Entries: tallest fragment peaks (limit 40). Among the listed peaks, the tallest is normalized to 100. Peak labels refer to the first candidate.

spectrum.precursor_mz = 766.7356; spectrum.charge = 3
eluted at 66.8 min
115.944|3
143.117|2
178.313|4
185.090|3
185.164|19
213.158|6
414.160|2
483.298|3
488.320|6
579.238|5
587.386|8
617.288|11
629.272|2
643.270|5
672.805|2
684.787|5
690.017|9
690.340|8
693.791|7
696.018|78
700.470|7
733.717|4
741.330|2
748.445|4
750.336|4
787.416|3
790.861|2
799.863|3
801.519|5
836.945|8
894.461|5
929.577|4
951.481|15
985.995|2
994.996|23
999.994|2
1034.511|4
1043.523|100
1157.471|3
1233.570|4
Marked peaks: 488.320 y4+ | 587.386 y5+ | 700.470 y6+ | 801.519 y7+ | 929.577 y8+ | 787.416 y13++ | 836.945 y14++ | 894.461 y15++ | 951.481 y16++ | 994.996 y17++ | 1043.523 y18++ | 696.018 y18+++ | 733.717 y19+++ | 213.158 b2+ | 799.863 b14++ | 985.995 y17-H2O++ | 1034.511 y18-H2O++ | 790.861 b14-H2O++ | 185.164 a2+ | 185.090 internal-PS | 414.160 internal-PSND
Candidates:
* VLPSNDVERDEDQTLVLSLR (confident)
PTMs: none
Formula: C97H164N28O36
Share of listed intensity explained: 79%
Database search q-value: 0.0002

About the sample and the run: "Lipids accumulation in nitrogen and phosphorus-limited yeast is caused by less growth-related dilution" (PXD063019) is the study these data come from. The study's record names Yarrowia lipolytica and Rhodotorula toruloides. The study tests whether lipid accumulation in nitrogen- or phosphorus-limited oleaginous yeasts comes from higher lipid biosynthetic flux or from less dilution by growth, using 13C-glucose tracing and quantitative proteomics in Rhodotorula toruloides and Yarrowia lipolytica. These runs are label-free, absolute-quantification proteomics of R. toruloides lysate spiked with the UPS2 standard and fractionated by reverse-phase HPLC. The digest was prepared with trypsin. Dissociation method: HCD.